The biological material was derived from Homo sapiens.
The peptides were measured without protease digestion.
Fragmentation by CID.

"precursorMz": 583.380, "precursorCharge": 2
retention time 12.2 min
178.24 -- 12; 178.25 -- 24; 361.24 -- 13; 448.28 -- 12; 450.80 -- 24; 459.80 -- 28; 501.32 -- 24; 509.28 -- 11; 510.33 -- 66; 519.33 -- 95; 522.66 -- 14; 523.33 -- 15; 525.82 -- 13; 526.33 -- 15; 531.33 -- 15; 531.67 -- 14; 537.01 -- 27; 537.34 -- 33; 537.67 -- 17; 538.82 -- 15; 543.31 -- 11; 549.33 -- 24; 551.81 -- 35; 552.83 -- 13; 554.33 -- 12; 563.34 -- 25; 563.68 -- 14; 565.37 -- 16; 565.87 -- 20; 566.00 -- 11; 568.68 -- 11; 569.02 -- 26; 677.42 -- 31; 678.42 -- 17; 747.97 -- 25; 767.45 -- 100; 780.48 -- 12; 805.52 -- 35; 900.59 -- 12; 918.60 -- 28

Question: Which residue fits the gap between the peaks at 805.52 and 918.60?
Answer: For a gap of 113.08, the match is leucine or isoleucine (L/I), with residue mass 113.08.

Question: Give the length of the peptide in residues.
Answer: Residues: 10.

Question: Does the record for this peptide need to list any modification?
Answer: The answer is no.

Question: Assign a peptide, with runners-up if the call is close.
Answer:
* ARHAIKKITK (very strong, 99%)

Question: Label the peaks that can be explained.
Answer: y3 361.24, b8-H2O++ 450.80, b8++ 459.80, b9-H2O++ 501.32, b9++ 510.33, b5 549.33, b6 677.42, b7 805.52, b8-H2O 900.59, b8 918.60

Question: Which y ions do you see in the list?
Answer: y3.

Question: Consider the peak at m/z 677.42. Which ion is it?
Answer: The ion at m/z 677.42 is b6, corresponding to the first 6 residues (ARHAIK), charge 1+.

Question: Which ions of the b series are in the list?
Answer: b5, b6, b7, b8 and b9.

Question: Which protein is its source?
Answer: Mediator of RNA polymerase II transcription subunit 12 (MED12, Q93074), residues 767 to 776.